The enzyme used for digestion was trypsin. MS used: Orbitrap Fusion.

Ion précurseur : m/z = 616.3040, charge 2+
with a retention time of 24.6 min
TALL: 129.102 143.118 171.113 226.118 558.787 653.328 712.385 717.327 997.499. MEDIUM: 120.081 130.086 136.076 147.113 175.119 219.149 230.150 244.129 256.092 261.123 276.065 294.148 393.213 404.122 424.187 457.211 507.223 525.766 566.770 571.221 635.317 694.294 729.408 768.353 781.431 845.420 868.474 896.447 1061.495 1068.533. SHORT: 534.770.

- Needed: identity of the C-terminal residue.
  Lysine, K.

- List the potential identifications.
  #1 VATDKPYYM[+15.9949]K [secure, 99%]

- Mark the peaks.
  147.113,y1 +K
294.148,y2 +M[+15.9949]
457.211,y3 +Y
717.327,y5 +PY
845.420,y6 +K
1061.495,y8 +TD
566.770,y9 2+ +A
171.113,b2 +VA
129.102,y1-H2O
130.086,y1-NH3
230.150,y2-CH4SO
393.213,y3-CH4SO
653.328,y5-CH4SO
896.447,y7-CH4SO
997.499,y8-CH4SO
1068.533,y9-CH4SO
534.770,y9-CH4SO 2+
143.118,a2
424.187,internal PYY
571.221,internal PYYM[+15.9949]
136.076,Y immonium